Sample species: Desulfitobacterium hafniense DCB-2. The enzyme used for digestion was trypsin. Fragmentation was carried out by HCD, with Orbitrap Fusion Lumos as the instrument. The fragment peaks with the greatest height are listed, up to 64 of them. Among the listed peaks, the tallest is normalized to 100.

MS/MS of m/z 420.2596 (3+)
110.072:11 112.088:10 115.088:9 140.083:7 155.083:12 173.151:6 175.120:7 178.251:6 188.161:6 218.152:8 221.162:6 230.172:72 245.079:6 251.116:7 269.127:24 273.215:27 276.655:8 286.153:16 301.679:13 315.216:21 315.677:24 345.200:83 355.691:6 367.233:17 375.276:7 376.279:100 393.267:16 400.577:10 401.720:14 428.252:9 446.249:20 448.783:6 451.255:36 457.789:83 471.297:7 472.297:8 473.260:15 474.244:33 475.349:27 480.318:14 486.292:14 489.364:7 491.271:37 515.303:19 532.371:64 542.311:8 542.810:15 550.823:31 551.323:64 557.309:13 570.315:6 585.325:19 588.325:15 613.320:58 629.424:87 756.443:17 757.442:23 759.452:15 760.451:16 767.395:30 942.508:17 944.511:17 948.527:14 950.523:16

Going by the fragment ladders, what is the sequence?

Precursor record: m/z 420.2596 | charge 3+ | neutral mass 1257.757 Da.

In the y series, reading runs from the C-terminus and begins at water plus a proton (19.018):
y1 376.279: +357.261 = K(+229.16)
y2 475.349: +99.070 = V
y3 532.371: +57.022 = G
y4 629.424: +97.053 = P
MH+ - last y ion: 629.34 = a gap that this step does not resolve

b fragments, read from the N-terminus, starting with one proton (1.007):
b1 345.200: +344.193 = D with the terminal +229.16
b2 474.244: +129.044 = E

Given the precursor mass, the b ion at 474.244 and the y ion at 629.424 break bonds that are 156.10 apart: R

The matching peptide is (+229.16)-DERPGVK(+229.16); 1257.745 Da is its calculated mass.

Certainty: 99%
Labelled peaks:
  112.09 imm R-NH3
  155.08 internal PG
  230.17 intact tag
  286.15 internal ER
  315.22 y4²⁺
  315.68 b3²⁺
  345.20 b1
  355.69 b4-NH3²⁺
  376.28 y1
  393.27 y5²⁺
  446.25 a2
  448.78 y6-H2O²⁺
  457.79 y6²⁺
  474.24 b2
  475.35 y2
  532.37 y3
  613.32 b3-NH3
  629.42 y4
  767.40 b5-NH3